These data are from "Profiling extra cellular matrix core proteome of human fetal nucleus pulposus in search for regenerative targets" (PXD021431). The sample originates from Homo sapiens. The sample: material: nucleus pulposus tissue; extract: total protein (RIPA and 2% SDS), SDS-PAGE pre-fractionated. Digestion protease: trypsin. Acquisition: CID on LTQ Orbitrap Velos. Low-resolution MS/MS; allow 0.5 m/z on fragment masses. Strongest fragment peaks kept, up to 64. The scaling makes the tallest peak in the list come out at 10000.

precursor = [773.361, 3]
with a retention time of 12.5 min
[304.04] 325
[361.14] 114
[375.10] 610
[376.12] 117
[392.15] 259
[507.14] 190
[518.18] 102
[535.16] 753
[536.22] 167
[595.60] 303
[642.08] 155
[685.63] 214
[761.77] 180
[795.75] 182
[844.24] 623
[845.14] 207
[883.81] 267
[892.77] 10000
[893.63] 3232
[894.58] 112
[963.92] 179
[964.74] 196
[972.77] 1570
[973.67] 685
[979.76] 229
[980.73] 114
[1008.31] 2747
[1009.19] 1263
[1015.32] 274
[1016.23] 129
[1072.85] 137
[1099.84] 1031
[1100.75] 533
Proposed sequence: C(+71.04)EAC(+57.02)PPGYSGPTHQGVGLAFAK (prob. 40%)
Measured neutral mass: 2317.061 Da
Ion assignments: {"304.04": "b(2)", "375.10": "b(3)", "376.12": "b(3) isotope", "535.16": "b(4)", "536.22": "b(4) isotope", "685.63": "y(14)++", "844.24": "y(17)++", "892.77": "y(18)++", "972.77": "y(19)++", "1008.31": "y(20)++ or a(9)"}